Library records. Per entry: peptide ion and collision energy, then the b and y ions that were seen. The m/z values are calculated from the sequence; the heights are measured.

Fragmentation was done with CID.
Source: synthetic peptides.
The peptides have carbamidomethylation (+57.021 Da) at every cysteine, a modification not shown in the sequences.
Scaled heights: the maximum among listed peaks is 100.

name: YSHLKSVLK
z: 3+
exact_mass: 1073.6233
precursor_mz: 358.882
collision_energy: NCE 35
peakList:
- mz: 687.476
  intensity: 3
  ann: "y6"
- mz: 629.341
  intensity: 5
  ann: "b5"
- mz: 574.392
  intensity: 2
  ann: "y5"
- mz: 501.246
  intensity: 11
  ann: "b4"
- mz: 464.766
  intensity: 20
  ann: "b8++"
- mz: 456.287
  intensity: 100
  ann: "y8++"
- mz: 446.297
  intensity: 20
  ann: "y4"
- mz: 412.771
  intensity: 46
  ann: "y7++"
- mz: 408.224
  intensity: 3
  ann: "b7++"
- mz: 388.162
  intensity: 6
  ann: "b3"
- mz: 344.242
  intensity: 20
  ann: "y6++"
- mz: 315.174
  intensity: 21
  ann: "b5++"
- mz: 287.700
  intensity: 3
  ann: "y5++"
- mz: 260.197
  intensity: 7
  ann: "y2"
- mz: 251.103
  intensity: 10
  ann: "b2"
- mz: 223.652
  intensity: 13
  ann: "y4++"
- mz: 147.113
  intensity: 12
  ann: "y1"
- mz: 130.602
  intensity: 1
  ann: "y2++"

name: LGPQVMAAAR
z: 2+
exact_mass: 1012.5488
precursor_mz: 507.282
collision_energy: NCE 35
peakList:
- mz: 900.472
  intensity: 2
  ann: "y9"
- mz: 843.451
  intensity: 2
  ann: "y8"
- mz: 839.444
  intensity: 1
  ann: "b9"
- mz: 768.407
  intensity: 2
  ann: "b8"
- mz: 746.398
  intensity: 3
  ann: "y7"
- mz: 697.370
  intensity: 2
  ann: "b7"
- mz: 626.333
  intensity: 4
  ann: "b6"
- mz: 618.339
  intensity: 11
  ann: "y6"
- mz: 519.271
  intensity: 19
  ann: "y5"
- mz: 495.293
  intensity: 9
  ann: "b5"
- mz: 450.740
  intensity: 9
  ann: "y9++"
- mz: 422.229
  intensity: 100
  ann: "y8++"
- mz: 396.224
  intensity: 3
  ann: "b4"
- mz: 388.230
  intensity: 7
  ann: "y4"
- mz: 317.193
  intensity: 3
  ann: "y3"
- mz: 246.156
  intensity: 2
  ann: "y2"
- mz: 175.119
  intensity: 1
  ann: "y1"

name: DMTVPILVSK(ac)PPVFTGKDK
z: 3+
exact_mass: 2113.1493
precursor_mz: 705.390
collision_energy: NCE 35
peakList:
- mz: 988.546
  intensity: 1
  ann: "y9"
- mz: 956.512
  intensity: 1
  ann: "b9"
- mz: 934.548
  intensity: 19
  ann: "y17++"
- mz: 927.016
  intensity: 1
  ann: "b17++"
- mz: 884.024
  intensity: 7
  ann: "y16++"
- mz: 834.457
  intensity: 100
  ann: "b15++"
- mz: 794.441
  intensity: 1
  ann: "y7"
- mz: 729.422
  intensity: 1
  ann: "y13++"
- mz: 695.372
  intensity: 1
  ann: "y6"
- mz: 672.880
  intensity: 3
  ann: "y12++"
- mz: 660.865
  intensity: 2
  ann: "b12++"
- mz: 623.346
  intensity: 3
  ann: "y11++"
- mz: 579.830
  intensity: 3
  ann: "y10++"
- mz: 494.777
  intensity: 3
  ann: "y9++"
- mz: 447.256
  intensity: 4
  ann: "y4"
- mz: 348.122
  intensity: 3
  ann: "b3"
- mz: 247.075
  intensity: 2
  ann: "b2"

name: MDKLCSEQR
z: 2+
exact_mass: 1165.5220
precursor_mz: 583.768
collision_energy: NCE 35
peakList:
- mz: 1035.489
  intensity: 4
  ann: "y8"
- mz: 992.418
  intensity: 2
  ann: "b8"
- mz: 920.462
  intensity: 4
  ann: "y7"
- mz: 864.359
  intensity: 9
  ann: "b7"
- mz: 792.367
  intensity: 65
  ann: "y6"
- mz: 735.316
  intensity: 3
  ann: "b6"
- mz: 679.283
  intensity: 90
  ann: "y5"
- mz: 648.284
  intensity: 9
  ann: "b5"
- mz: 519.252
  intensity: 27
  ann: "y4"
- mz: 518.248
  intensity: 21
  ann: "y8++"
- mz: 488.254
  intensity: 40
  ann: "b4"
- mz: 460.735
  intensity: 100
  ann: "y7++"
- mz: 432.220
  intensity: 5
  ann: "y3"
- mz: 396.687
  intensity: 2
  ann: "y6++"
- mz: 375.170
  intensity: 14
  ann: "b3"
- mz: 303.178
  intensity: 10
  ann: "y2"
- mz: 247.075
  intensity: 2
  ann: "b2"
- mz: 175.119
  intensity: 2
  ann: "y1"

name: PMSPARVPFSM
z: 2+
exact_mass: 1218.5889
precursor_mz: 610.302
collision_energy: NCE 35
peakList:
- mz: 1122.543
  intensity: 7
  ann: "y10"
- mz: 1070.545
  intensity: 6
  ann: "b10"
- mz: 991.503
  intensity: 100
  ann: "y9"
- mz: 983.513
  intensity: 16
  ann: "b9"
- mz: 904.471
  intensity: 73
  ann: "y8"
- mz: 836.445
  intensity: 2
  ann: "b8"
- mz: 807.418
  intensity: 6
  ann: "y7"
- mz: 739.392
  intensity: 56
  ann: "b7"
- mz: 736.381
  intensity: 6
  ann: "y6"
- mz: 640.324
  intensity: 12
  ann: "b6"
- mz: 580.280
  intensity: 9
  ann: "y5"
- mz: 561.775
  intensity: 3
  ann: "y10++"
- mz: 535.776
  intensity: 39
  ann: "b10++"
- mz: 496.255
  intensity: 12
  ann: "y9++"
- mz: 492.260
  intensity: 18
  ann: "b9++"
- mz: 484.222
  intensity: 2
  ann: "b5"
- mz: 481.212
  intensity: 37
  ann: "y4"
- mz: 452.739
  intensity: 8
  ann: "y8++"
- mz: 418.726
  intensity: 3
  ann: "b8++"
- mz: 413.185
  intensity: 2
  ann: "b4"
- mz: 404.213
  intensity: 3
  ann: "y7++"
- mz: 384.159
  intensity: 1
  ann: "y3"
- mz: 370.200
  intensity: 1
  ann: "b7++"
- mz: 316.133
  intensity: 25
  ann: "b3"
- mz: 237.090
  intensity: 7
  ann: "y2"
- mz: 229.101
  intensity: 20
  ann: "b2"

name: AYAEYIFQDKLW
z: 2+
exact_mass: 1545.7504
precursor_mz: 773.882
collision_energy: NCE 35
peakList:
- mz: 1342.668
  intensity: 100
  ann: "b11"
- mz: 1312.657
  intensity: 4
  ann: "y10"
- mz: 1241.620
  intensity: 4
  ann: "y9"
- mz: 1229.584
  intensity: 27
  ann: "b10"
- mz: 1112.578
  intensity: 10
  ann: "y8"
- mz: 1101.489
  intensity: 7
  ann: "b9"
- mz: 986.462
  intensity: 9
  ann: "b8"
- mz: 949.514
  intensity: 12
  ann: "y7"
- mz: 858.403
  intensity: 9
  ann: "b7"
- mz: 836.430
  intensity: 26
  ann: "y6"
- mz: 738.364
  intensity: 12
  ann: "y11++"
- mz: 711.335
  intensity: 31
  ann: "b6"
- mz: 689.362
  intensity: 18
  ann: "y5"
- mz: 671.838
  intensity: 25
  ann: "b11++"
- mz: 656.832
  intensity: 7
  ann: "y10++"
- mz: 621.314
  intensity: 3
  ann: "y9++"
- mz: 615.295
  intensity: 10
  ann: "b10++"
- mz: 598.251
  intensity: 6
  ann: "b5"
- mz: 561.303
  intensity: 10
  ann: "y4"
- mz: 556.792
  intensity: 1
  ann: "y8++"
- mz: 475.261
  intensity: 2
  ann: "y7++"
- mz: 446.276
  intensity: 5
  ann: "y3"
- mz: 435.187
  intensity: 5
  ann: "b4"
- mz: 318.181
  intensity: 8
  ann: "y2"
- mz: 306.145
  intensity: 1
  ann: "b3"
- mz: 235.108
  intensity: 1
  ann: "b2"

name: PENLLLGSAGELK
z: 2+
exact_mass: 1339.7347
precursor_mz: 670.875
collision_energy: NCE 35
peakList:
- mz: 1243.689
  intensity: 2
  ann: "y12"
- mz: 1194.636
  intensity: 4
  ann: "b12"
- mz: 1114.647
  intensity: 19
  ann: "y11"
- mz: 1081.552
  intensity: 5
  ann: "b11"
- mz: 1000.604
  intensity: 9
  ann: "y10"
- mz: 952.510
  intensity: 3
  ann: "b10"
- mz: 895.488
  intensity: 4
  ann: "b9"
- mz: 887.520
  intensity: 41
  ann: "y9"
- mz: 824.451
  intensity: 5
  ann: "b8"
- mz: 774.436
  intensity: 77
  ann: "y8"
- mz: 737.419
  intensity: 5
  ann: "b7"
- mz: 680.398
  intensity: 14
  ann: "b6"
- mz: 661.352
  intensity: 100
  ann: "y7"
- mz: 622.348
  intensity: 4
  ann: "y12++"
- mz: 604.330
  intensity: 18
  ann: "y6"
- mz: 567.314
  intensity: 28
  ann: "b5"
- mz: 557.827
  intensity: 6
  ann: "y11++"
- mz: 517.298
  intensity: 9
  ann: "y5"
- mz: 500.806
  intensity: 1
  ann: "y10++"
- mz: 454.230
  intensity: 21
  ann: "b4"
- mz: 446.261
  intensity: 9
  ann: "y4"
- mz: 444.263
  intensity: 1
  ann: "y9++"
- mz: 389.239
  intensity: 4
  ann: "y3"
- mz: 387.721
  intensity: 1
  ann: "y8++"
- mz: 341.146
  intensity: 24
  ann: "b3"
- mz: 331.179
  intensity: 1
  ann: "y7++"
- mz: 260.197
  intensity: 6
  ann: "y2"
- mz: 227.103
  intensity: 11
  ann: "b2"

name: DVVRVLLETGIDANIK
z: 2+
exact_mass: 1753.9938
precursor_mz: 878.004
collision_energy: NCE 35
peakList:
- mz: 1608.896
  intensity: 19
  ann: "b15"
- mz: 1495.812
  intensity: 34
  ann: "b14"
- mz: 1381.769
  intensity: 23
  ann: "b13"
- mz: 1310.731
  intensity: 100
  ann: "b12"
- mz: 1285.736
  intensity: 7
  ann: "y12"
- mz: 1195.704
  intensity: 46
  ann: "b11"
- mz: 1186.668
  intensity: 9
  ann: "y11"
- mz: 1082.620
  intensity: 27
  ann: "b10"
- mz: 1073.584
  intensity: 16
  ann: "y10"
- mz: 1025.599
  intensity: 28
  ann: "b9"
- mz: 960.500
  intensity: 18
  ann: "y9"
- mz: 924.551
  intensity: 73
  ann: "b8"
- mz: 831.457
  intensity: 36
  ann: "y8"
- mz: 820.491
  intensity: 94
  ann: "y15++"
- mz: 804.951
  intensity: 38
  ann: "b15++"
- mz: 795.509
  intensity: 59
  ann: "b7"
- mz: 770.956
  intensity: 10
  ann: "y14++"
- mz: 748.409
  intensity: 8
  ann: "b14++"
- mz: 730.409
  intensity: 17
  ann: "y7"
- mz: 721.422
  intensity: 5
  ann: "y13++"
- mz: 691.388
  intensity: 7
  ann: "b13++"
- mz: 682.425
  intensity: 50
  ann: "b6"
- mz: 673.388
  intensity: 5
  ann: "y6"
- mz: 655.869
  intensity: 5
  ann: "b12++"
- mz: 643.372
  intensity: 2
  ann: "y12++"
- mz: 598.356
  intensity: 5
  ann: "b11++"
- mz: 593.838
  intensity: 2
  ann: "y11++"
- mz: 569.341
  intensity: 12
  ann: "b5"
- mz: 560.304
  intensity: 16
  ann: "y5"
- mz: 541.814
  intensity: 6
  ann: "b10++"
- mz: 537.295
  intensity: 2
  ann: "y10++"
- mz: 513.303
  intensity: 2
  ann: "b9++"
- mz: 480.753
  intensity: 2
  ann: "y9++"
- mz: 470.272
  intensity: 13
  ann: "b4"
- mz: 445.277
  intensity: 65
  ann: "y4"
- mz: 374.240
  intensity: 9
  ann: "y3"
- mz: 314.171
  intensity: 1
  ann: "b3"
- mz: 260.197
  intensity: 4
  ann: "y2"

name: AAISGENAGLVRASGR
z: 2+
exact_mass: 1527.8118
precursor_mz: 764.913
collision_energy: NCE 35
peakList:
- mz: 1354.707
  intensity: 23
  ann: "b15"
- mz: 1297.686
  intensity: 7
  ann: "b14"
- mz: 1273.661
  intensity: 5
  ann: "y13"
- mz: 1210.654
  intensity: 8
  ann: "b13"
- mz: 1186.629
  intensity: 5
  ann: "y12"
- mz: 1139.617
  intensity: 26
  ann: "b12"
- mz: 1129.607
  intensity: 3
  ann: "y11"
- mz: 1000.565
  intensity: 10
  ann: "y10"
- mz: 983.516
  intensity: 38
  ann: "b11"
- mz: 886.522
  intensity: 10
  ann: "y9"
- mz: 884.447
  intensity: 7
  ann: "b10"
- mz: 815.485
  intensity: 10
  ann: "y8"
- mz: 771.363
  intensity: 2
  ann: "b9"
- mz: 758.463
  intensity: 5
  ann: "y7"
- mz: 729.395
  intensity: 18
  ann: "y15++"
- mz: 714.342
  intensity: 11
  ann: "b8"
- mz: 693.876
  intensity: 30
  ann: "y14++"
- mz: 677.857
  intensity: 3
  ann: "b15++"
- mz: 649.347
  intensity: 2
  ann: "b14++"
- mz: 645.379
  intensity: 5
  ann: "y6"
- mz: 643.305
  intensity: 7
  ann: "b7"
- mz: 637.334
  intensity: 38
  ann: "y13++"
- mz: 605.831
  intensity: 3
  ann: "b13++"
- mz: 593.818
  intensity: 16
  ann: "y12++"
- mz: 570.312
  intensity: 3
  ann: "b12++"
- mz: 565.307
  intensity: 10
  ann: "y11++"
- mz: 546.311
  intensity: 5
  ann: "y5"
- mz: 529.262
  intensity: 33
  ann: "b6"
- mz: 500.786
  intensity: 100
  ann: "y10++"
- mz: 443.764
  intensity: 11
  ann: "y9++"
- mz: 408.246
  intensity: 7
  ann: "y8++"
- mz: 400.219
  intensity: 3
  ann: "b5"
- mz: 390.210
  intensity: 33
  ann: "y4"
- mz: 343.198
  intensity: 5
  ann: "b4"
- mz: 319.172
  intensity: 8
  ann: "y3"
- mz: 256.166
  intensity: 3
  ann: "b3"
- mz: 232.140
  intensity: 3
  ann: "y2"

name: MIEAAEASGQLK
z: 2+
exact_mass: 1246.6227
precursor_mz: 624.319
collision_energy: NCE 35
peakList:
- mz: 1116.589
  intensity: 4
  ann: "y11"
- mz: 1101.525
  intensity: 36
  ann: "b11"
- mz: 1003.505
  intensity: 100
  ann: "y10"
- mz: 988.440
  intensity: 24
  ann: "b10"
- mz: 874.463
  intensity: 45
  ann: "y9"
- mz: 860.382
  intensity: 9
  ann: "b9"
- mz: 803.360
  intensity: 71
  ann: "b8"
- mz: 732.389
  intensity: 68
  ann: "y7"
- mz: 716.328
  intensity: 34
  ann: "b7"
- mz: 645.291
  intensity: 23
  ann: "b6"
- mz: 603.346
  intensity: 93
  ann: "y6"
- mz: 558.798
  intensity: 16
  ann: "y11++"
- mz: 532.309
  intensity: 55
  ann: "y5"
- mz: 516.249
  intensity: 26
  ann: "b5"
- mz: 502.256
  intensity: 65
  ann: "y10++"
- mz: 445.212
  intensity: 62
  ann: "b4"
- mz: 402.217
  intensity: 4
  ann: "y8++"
- mz: 388.255
  intensity: 7
  ann: "y3"
- mz: 374.174
  intensity: 17
  ann: "b3"
- mz: 260.197
  intensity: 9
  ann: "y2"
- mz: 245.132
  intensity: 18
  ann: "b2"

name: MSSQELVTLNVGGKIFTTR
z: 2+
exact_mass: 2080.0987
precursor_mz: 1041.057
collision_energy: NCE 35
peakList:
- mz: 1906.994
  intensity: 3
  ann: "b18"
- mz: 1805.947
  intensity: 2
  ann: "b17"
- mz: 1704.899
  intensity: 3
  ann: "b16"
- mz: 1647.943
  intensity: 5
  ann: "y15"
- mz: 1557.830
  intensity: 12
  ann: "b15"
- mz: 1518.900
  intensity: 16
  ann: "y14"
- mz: 1444.746
  intensity: 2
  ann: "b14"
- mz: 1405.816
  intensity: 45
  ann: "y13"
- mz: 1316.651
  intensity: 1
  ann: "b13"
- mz: 1306.748
  intensity: 100
  ann: "y12"
- mz: 1259.630
  intensity: 2
  ann: "b12"
- mz: 1205.700
  intensity: 38
  ann: "y11"
- mz: 1202.609
  intensity: 15
  ann: "b11"
- mz: 1103.540
  intensity: 5
  ann: "b10"
- mz: 1092.616
  intensity: 73
  ann: "y10"
- mz: 989.497
  intensity: 12
  ann: "b9"
- mz: 978.573
  intensity: 33
  ann: "y9"
- mz: 975.536
  intensity: 14
  ann: "y18++"
- mz: 954.001
  intensity: 6
  ann: "b18++"
- mz: 932.020
  intensity: 13
  ann: "y17++"
- mz: 903.477
  intensity: 3
  ann: "b17++"
- mz: 888.504
  intensity: 5
  ann: "y16++"
- mz: 879.505
  intensity: 67
  ann: "y8"
- mz: 876.413
  intensity: 6
  ann: "b8"
- mz: 852.953
  intensity: 3
  ann: "b16++"
- mz: 824.475
  intensity: 5
  ann: "y15++"
- mz: 822.483
  intensity: 18
  ann: "y7"
- mz: 779.419
  intensity: 2
  ann: "b15++"
- mz: 775.365
  intensity: 10
  ann: "b7"
- mz: 765.462
  intensity: 4
  ann: "y6"
- mz: 759.954
  intensity: 5
  ann: "y14++"
- mz: 722.877
  intensity: 3
  ann: "b14++"
- mz: 703.412
  intensity: 2
  ann: "y13++"
- mz: 676.297
  intensity: 6
  ann: "b6"
- mz: 653.878
  intensity: 2
  ann: "y12++"
- mz: 637.367
  intensity: 13
  ann: "y5"
- mz: 603.354
  intensity: 2
  ann: "y11++"
- mz: 563.213
  intensity: 4
  ann: "b5"
- mz: 524.283
  intensity: 11
  ann: "y4"
- mz: 489.790
  intensity: 2
  ann: "y9++"
- mz: 434.170
  intensity: 2
  ann: "b4"
- mz: 377.214
  intensity: 2
  ann: "y3"

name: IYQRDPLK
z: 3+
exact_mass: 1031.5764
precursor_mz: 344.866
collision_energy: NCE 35
peakList:
- mz: 460.253
  intensity: 100
  ann: "y7++"
- mz: 443.743
  intensity: 3
  ann: "b7++"
- mz: 387.201
  intensity: 2
  ann: "b6++"
- mz: 378.722
  intensity: 56
  ann: "y6++"
- mz: 357.250
  intensity: 35
  ann: "y3"
- mz: 338.674
  intensity: 26
  ann: "b5++"
- mz: 314.692
  intensity: 2
  ann: "y5++"
- mz: 281.161
  intensity: 2
  ann: "b4++"
- mz: 277.155
  intensity: 12
  ann: "b2"
- mz: 147.113
  intensity: 4
  ann: "y1"

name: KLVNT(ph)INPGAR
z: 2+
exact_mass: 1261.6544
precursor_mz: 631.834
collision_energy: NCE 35
peakList:
- mz: 1134.567
  intensity: 11
  ann: "y10"
- mz: 1088.550
  intensity: 6
  ann: "b10"
- mz: 1021.483
  intensity: 24
  ann: "y9"
- mz: 1017.513
  intensity: 3
  ann: "b9"
- mz: 960.491
  intensity: 5
  ann: "b8"
- mz: 922.414
  intensity: 26
  ann: "y8"
- mz: 863.439
  intensity: 37
  ann: "b7"
- mz: 808.371
  intensity: 5
  ann: "y7"
- mz: 749.396
  intensity: 15
  ann: "b6"
- mz: 636.312
  intensity: 2
  ann: "b5"
- mz: 627.357
  intensity: 35
  ann: "y6"
- mz: 567.787
  intensity: 19
  ann: "y10++"
- mz: 544.779
  intensity: 4
  ann: "b10++"
- mz: 514.273
  intensity: 100
  ann: "y5"
- mz: 511.245
  intensity: 9
  ann: "y9++"
- mz: 509.260
  intensity: 9
  ann: "b9++"
- mz: 461.711
  intensity: 3
  ann: "y8++"
- mz: 455.298
  intensity: 8
  ann: "b4"
- mz: 404.689
  intensity: 3
  ann: "y7++"
- mz: 400.230
  intensity: 92
  ann: "y4"
- mz: 375.202
  intensity: 3
  ann: "b6++"
- mz: 341.255
  intensity: 15
  ann: "b3"
- mz: 314.182
  intensity: 1
  ann: "y6++"
- mz: 303.178
  intensity: 3
  ann: "y3"
- mz: 257.640
  intensity: 2
  ann: "y5++"
- mz: 242.186
  intensity: 9
  ann: "b2"

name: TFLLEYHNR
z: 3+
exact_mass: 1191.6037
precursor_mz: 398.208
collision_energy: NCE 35
peakList:
- mz: 718.327
  intensity: 1
  ann: "y5"
- mz: 546.285
  intensity: 4
  ann: "y8++"
- mz: 472.751
  intensity: 100
  ann: "y7++"
- mz: 416.209
  intensity: 10
  ann: "y6++"
- mz: 362.207
  intensity: 1
  ann: "b3"
- mz: 359.667
  intensity: 2
  ann: "y5++"
- mz: 295.146
  intensity: 3
  ann: "y4++"
- mz: 249.123
  intensity: 11
  ann: "b2"